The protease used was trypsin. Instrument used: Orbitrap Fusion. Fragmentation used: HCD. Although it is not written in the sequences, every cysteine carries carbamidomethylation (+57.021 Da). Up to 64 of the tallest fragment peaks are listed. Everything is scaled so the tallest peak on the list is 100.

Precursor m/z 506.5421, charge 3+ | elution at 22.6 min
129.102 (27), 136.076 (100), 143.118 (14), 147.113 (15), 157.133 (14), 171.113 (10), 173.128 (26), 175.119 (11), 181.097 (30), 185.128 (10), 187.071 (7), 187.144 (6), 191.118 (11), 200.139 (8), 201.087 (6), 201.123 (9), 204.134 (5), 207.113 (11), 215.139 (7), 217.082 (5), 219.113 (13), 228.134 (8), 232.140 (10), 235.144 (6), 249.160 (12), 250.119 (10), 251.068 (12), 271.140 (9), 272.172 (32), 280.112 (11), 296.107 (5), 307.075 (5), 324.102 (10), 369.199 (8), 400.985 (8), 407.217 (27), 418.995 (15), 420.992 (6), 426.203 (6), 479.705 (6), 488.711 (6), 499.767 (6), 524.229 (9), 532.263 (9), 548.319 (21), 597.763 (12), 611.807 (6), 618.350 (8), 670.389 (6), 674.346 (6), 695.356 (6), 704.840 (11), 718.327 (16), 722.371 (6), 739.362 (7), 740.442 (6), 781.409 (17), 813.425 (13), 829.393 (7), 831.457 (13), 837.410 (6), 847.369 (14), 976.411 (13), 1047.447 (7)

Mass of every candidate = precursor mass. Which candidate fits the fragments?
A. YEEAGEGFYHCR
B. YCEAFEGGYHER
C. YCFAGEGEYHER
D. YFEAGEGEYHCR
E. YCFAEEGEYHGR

Answer: E

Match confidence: secure, 99%
Identified fragments:
mz,ion
136.076,Y immonium
175.119,y1
232.140,y2
296.107,a2
324.102,b2
369.199,y3
479.705,y8-H2O++
488.711,y8++
524.229,y9++
532.263,y4
597.763,y10++
718.327,y6
847.369,y7
976.411,y8
1047.447,y9